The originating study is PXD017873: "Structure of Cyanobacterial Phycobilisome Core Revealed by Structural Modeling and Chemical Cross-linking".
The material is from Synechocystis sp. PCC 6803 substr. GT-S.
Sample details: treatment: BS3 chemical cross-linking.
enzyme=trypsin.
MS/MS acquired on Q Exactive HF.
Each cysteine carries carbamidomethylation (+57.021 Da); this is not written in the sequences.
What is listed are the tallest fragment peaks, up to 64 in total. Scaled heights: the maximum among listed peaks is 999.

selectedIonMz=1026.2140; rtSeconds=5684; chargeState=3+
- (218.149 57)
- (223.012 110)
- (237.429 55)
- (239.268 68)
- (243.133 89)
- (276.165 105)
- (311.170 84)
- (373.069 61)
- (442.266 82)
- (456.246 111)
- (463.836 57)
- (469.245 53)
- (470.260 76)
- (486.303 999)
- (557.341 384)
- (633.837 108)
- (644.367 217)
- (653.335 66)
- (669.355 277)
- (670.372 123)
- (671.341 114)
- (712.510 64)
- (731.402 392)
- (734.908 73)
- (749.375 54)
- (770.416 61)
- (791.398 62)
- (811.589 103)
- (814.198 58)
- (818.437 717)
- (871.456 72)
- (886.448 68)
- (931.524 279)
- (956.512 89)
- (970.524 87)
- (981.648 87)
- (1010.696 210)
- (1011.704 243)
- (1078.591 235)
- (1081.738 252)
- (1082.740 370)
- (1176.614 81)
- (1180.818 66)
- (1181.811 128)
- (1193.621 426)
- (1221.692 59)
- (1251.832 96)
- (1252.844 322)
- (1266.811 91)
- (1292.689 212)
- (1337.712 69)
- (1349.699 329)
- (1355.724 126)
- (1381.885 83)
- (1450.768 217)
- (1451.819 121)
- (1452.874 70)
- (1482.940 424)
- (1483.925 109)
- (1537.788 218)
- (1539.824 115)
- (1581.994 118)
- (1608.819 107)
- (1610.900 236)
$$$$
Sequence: IEASGNVTLANLTAIASTGVDFISSSAPITR
Match probability: 0.99
Other contenders: -
Mass error: +3.7 ppm; Backbone bonds with an ion: 18 of 30; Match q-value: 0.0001; From protein: Probable nicotinate-nucleotide pyrophosphorylase [carboxylating] (nadC, P74301); Position in protein: 252-282
Identified fragments: b2 = 243.13 | y2 = 276.17 | y4 = 486.30 | y5 = 557.34 | y6 = 644.37 | b7-18 = 653.34 | b7 = 671.34 | y7 = 731.40 | y8 = 818.44 | y9 = 931.52 | b10 = 956.51 | y10 = 1078.59 | y11 = 1193.62 | y12 = 1292.69 | b14-18 = 1337.71 | y13 = 1349.70 | b14 = 1355.72 | y14 = 1450.77 | y15 = 1537.79 | b16 = 1539.82 | y16 = 1608.82